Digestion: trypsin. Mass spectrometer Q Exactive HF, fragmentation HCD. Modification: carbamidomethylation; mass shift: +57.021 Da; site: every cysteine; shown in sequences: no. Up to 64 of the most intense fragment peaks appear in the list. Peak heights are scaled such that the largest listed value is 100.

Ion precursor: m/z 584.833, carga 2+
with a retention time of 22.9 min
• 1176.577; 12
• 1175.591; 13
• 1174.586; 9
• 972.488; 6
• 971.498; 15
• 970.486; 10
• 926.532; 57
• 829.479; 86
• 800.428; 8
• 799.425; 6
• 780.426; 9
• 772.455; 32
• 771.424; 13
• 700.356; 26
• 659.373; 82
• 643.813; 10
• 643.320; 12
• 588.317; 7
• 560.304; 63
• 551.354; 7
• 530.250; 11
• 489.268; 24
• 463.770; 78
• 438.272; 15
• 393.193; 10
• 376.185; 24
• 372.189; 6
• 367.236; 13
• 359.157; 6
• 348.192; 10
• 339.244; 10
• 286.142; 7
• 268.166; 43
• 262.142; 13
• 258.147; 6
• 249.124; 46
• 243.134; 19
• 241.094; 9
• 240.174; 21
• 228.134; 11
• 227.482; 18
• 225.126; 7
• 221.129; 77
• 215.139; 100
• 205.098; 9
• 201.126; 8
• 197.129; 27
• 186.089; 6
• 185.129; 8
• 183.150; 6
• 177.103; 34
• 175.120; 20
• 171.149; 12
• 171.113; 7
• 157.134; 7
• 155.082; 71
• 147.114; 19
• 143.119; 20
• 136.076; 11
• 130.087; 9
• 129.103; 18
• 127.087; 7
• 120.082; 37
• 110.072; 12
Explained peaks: 147.114 -> y1 +K, 262.142 -> y2 +D, 376.185 -> y3 +N, 489.268 -> y4 +L, 560.304 -> y5 +A, 659.373 -> y6 +V, 772.455 -> y7 +I, 829.479 -> y8 +G, 926.532 -> y9 +P, 463.770 -> y9²⁺, 243.134 -> b2 +EL, 129.103 -> y1-H2O, 130.087 -> y1-NH3, 359.157 -> y3-NH3, 225.126 -> b2-H2O, 215.139 -> a2, 127.087 -> int(PG-CO), 143.119 -> int(GI-CO), 155.082 -> int(PG), 157.134 -> int(AL-CO), 171.113 -> int(GI), 185.129 -> int(AL), 228.134 -> int(LN), 268.166 -> int(LPG), 367.236 -> int(PGIV), 438.272 -> int(PGIVA), 551.354 -> int(PGIVAL)
Likeliest peptide: ELPGIVALNDK [high]
Formula: C52H89N13O17
Backbone bonds with an ion: 9 of 10
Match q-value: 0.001
Precursor neutral mass: 1167.651 Da
Residues whose order the peaks leave open: E1-L2